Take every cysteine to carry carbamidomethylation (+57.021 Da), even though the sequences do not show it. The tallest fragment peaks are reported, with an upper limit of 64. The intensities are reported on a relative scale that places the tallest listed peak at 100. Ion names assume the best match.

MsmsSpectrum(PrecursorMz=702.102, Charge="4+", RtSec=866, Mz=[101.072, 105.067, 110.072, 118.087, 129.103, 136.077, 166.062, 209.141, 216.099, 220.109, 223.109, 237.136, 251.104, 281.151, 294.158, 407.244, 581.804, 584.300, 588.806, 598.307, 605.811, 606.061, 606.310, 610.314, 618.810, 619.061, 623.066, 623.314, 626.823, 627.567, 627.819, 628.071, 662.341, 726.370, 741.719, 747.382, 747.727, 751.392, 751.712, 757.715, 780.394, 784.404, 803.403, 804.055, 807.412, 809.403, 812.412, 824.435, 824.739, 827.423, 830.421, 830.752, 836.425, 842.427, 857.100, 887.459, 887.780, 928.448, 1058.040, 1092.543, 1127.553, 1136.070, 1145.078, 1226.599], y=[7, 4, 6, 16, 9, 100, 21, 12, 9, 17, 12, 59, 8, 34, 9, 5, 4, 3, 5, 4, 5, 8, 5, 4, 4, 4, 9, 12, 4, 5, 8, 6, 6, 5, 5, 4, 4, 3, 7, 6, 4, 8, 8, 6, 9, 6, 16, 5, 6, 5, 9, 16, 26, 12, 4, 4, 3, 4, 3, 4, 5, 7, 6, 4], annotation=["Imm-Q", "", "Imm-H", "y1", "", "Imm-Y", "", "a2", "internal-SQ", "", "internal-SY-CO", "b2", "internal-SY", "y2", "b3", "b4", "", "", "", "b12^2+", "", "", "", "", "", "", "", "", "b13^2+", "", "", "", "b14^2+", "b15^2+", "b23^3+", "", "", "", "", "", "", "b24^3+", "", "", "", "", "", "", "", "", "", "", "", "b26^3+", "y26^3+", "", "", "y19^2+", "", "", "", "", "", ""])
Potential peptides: {"VHGLSKEQASASGAQKGRTQGGSQSSYV": 0.99}
Mods: none; Formula: C115H189N39O43; Calculated mass: 2804.3801 Da; Explained intensity: 52%; Backbone bonds with an ion: 12 of 27; Protein: Semenogelin-2 (SEMG2, Q02383); Protein positions: 168-195; Observed mass: 2804.379 Da; Termini: one end was not made by the enzyme; Order not fixed by the main ion series: V1-H2, S5-A9, S10-S12, K16-S23

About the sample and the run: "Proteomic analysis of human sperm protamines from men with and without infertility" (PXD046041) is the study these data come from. Source organism: Homo sapiens. Hypotonic sperm lysis, reduction/alkylation, HCl acid extraction and TCA precipitation of protamines; SDS-PAGE protamine 1/2 bands digested with trypsin, chymotrypsin or elastase; nanoLC C18 30 min gradient, Orbitrap Fusion Lumos data-dependent MS/MS. Sample conditions: material: sperm; extract: acid-extracted protamines, gel bands of protamine 1 and 2. Digestion of the proteins employed chymotrypsin. The experiment used Orbitrap Fusion Lumos as its mass spectrometer.